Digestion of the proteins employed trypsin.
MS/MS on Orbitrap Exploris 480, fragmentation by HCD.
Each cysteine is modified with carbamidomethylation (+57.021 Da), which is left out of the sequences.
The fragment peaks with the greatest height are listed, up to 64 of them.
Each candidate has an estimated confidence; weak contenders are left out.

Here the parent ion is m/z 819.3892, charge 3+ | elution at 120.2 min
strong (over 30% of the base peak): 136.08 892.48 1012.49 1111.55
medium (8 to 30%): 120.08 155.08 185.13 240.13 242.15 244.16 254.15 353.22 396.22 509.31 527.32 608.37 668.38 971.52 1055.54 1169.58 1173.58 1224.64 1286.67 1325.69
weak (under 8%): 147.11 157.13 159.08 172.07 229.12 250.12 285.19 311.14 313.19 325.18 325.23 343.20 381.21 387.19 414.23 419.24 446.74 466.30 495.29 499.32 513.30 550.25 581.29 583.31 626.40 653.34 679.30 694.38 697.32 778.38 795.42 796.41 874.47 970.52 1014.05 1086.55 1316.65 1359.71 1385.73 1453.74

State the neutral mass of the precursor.
2455.146 Da = 3 × (m/z − 1.00728).

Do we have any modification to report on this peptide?
The answer is no.

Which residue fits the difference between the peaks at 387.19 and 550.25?
The observed gap, 163.06, agrees with the residue mass of tyrosine (Y), 163.06.

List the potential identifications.
1. GTVEYFVENTFNYPTLAEAYK: 99%

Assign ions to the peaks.
imm(F) at 120.08; imm(Y) at 136.08; y(1) at 147.11; b(2) at 159.08; b(3)-H2O at 240.13; b(4) at 387.19; y(8)²⁺ at 446.74; b(5) at 550.25; y(5) at 581.29; PTLAEA internal at 583.31; b(6)-H2O at 679.30; y(6) at 694.38; b(6) at 697.32; b(7)-H2O at 778.38; y(7) at 795.42; y(8)-H2O at 874.47; y(8) at 892.48; y(9) at 1055.54; y(10) at 1169.58; y(11) at 1316.65
Another precursor seems to contribute: ALGATIVPFDYAPFR (2+, m/z 819.44): b(2) at 185.13; b(3) at 242.15; b(4) at 313.19; y(3) at 419.24; b(6) at 527.32; y(5) at 653.34; y(8) at 1012.49; y(9) at 1111.55; y(10) at 1224.64; y(11) at 1325.69; y(13) at 1453.74